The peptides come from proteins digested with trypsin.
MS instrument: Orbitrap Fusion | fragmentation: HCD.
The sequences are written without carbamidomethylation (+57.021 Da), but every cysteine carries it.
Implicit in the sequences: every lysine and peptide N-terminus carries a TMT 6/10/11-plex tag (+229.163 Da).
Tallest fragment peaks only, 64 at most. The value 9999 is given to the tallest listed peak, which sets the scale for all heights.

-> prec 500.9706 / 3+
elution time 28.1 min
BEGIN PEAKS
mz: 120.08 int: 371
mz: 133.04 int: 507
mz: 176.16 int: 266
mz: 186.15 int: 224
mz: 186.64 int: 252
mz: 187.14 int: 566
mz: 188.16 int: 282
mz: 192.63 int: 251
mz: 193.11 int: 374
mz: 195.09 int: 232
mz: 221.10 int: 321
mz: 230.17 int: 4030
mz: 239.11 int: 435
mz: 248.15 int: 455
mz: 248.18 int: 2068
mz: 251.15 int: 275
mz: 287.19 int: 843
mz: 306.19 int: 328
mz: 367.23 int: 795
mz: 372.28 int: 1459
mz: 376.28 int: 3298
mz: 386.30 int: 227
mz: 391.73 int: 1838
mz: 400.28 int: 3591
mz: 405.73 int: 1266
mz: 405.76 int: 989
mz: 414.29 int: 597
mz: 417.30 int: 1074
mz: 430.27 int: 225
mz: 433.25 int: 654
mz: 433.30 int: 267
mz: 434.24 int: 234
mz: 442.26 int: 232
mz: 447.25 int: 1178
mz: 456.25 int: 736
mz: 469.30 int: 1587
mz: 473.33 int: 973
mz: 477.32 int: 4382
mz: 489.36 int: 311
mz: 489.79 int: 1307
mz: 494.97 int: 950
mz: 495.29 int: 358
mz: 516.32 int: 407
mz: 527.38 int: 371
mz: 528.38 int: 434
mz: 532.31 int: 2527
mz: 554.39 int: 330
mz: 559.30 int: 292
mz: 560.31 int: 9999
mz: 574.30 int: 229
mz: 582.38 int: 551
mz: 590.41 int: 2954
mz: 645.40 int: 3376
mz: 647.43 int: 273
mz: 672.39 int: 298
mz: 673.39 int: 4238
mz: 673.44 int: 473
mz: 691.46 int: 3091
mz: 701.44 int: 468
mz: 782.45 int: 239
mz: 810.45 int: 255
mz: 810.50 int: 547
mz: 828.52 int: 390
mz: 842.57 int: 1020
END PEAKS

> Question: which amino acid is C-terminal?
Lysine [K].

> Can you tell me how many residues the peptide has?
Peptide length = 9 residues.

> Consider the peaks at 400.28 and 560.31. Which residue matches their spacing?
The gap amounts to 160.03; the matching residue is cysteine (C) with carbamidomethylation at residue mass 160.03.

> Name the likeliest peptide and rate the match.
  GICIHTLTK (0.99)

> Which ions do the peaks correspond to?
376.28 -> y1, 477.32 -> y2, 590.41 -> y3, 691.46 -> y4, 828.52 -> y5, 287.19 -> b1, 400.28 -> b2, 560.31 -> b3, 673.39 -> b4, 810.45 -> b5, 405.73 -> b5(2+), 456.25 -> b6(2+), 673.44 -> y4-18, 810.50 -> y5-18, 405.76 -> y5-18(2+), 447.25 -> b6-18(2+), 372.28 -> a2, 532.31 -> a3, 645.40 -> a4, 782.45 -> a5, 494.97 -> precursor-18(3+), 221.10 -> internal HT-18, 239.11 -> internal HT, 251.15 -> internal IH, 133.04 -> C(cam) immonium, 230.17 -> cleaved tag